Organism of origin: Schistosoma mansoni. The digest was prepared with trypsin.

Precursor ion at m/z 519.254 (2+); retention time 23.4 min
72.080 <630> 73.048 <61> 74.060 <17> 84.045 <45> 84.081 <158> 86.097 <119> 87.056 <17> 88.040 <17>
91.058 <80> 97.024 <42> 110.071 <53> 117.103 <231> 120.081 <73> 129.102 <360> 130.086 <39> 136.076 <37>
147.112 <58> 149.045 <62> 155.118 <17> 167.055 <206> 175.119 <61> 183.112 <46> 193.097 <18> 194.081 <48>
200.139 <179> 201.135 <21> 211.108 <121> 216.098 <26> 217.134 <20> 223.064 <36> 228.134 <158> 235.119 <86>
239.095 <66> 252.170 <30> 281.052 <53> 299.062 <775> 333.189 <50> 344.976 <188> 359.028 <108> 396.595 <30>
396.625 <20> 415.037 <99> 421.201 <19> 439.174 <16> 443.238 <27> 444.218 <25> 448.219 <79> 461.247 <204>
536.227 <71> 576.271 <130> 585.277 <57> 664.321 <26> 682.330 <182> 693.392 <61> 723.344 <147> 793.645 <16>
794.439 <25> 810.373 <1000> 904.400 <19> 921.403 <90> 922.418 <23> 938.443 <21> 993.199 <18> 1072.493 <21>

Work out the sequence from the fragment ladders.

The precursor is at m/z 519.254, its charge is 2+, and its neutral mass is 1036.493 Da.

Here is the y series, read from the C-terminus and starting from water plus a proton (19.018):
y1 175.119: +156.101 = R
y3 333.189: +158.070 = a gap that may be A + S, or G + T (this step gives no order)
y4 461.247: +128.058 = Q
y5 576.271: +115.024 = D
y6 723.344: +147.073 = F
y7 810.373: +87.029 = S
y8 938.443: +128.070 = Q
End of the y ladder to MH+: 99.06 = V

Putting the steps together: VQSFDQ<158.070>R. This is not a full sequence.

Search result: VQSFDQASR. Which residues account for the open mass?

- AS: calculated 158.069, observed 158.070
Whole peptide: calculated 1036.494 Da, measured 1036.493.

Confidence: 0.99
Matched peaks: 72.080 (V immonium) | 84.045 (Q-NH3 immonium) | 88.040 (D immonium) | 120.081 (F immonium) | 175.119 (y1) | 200.139 (a2) | 211.108 (b2-NH3) | 216.098 (int(QS)) | 228.134 (b2) | 333.189 (y3) | 443.238 (y4-H2O) | 461.247 (y4) | 576.271 (y5) | 723.344 (y6) | 810.373 (y7) | 921.403 (y8-NH3) | 938.443 (y8)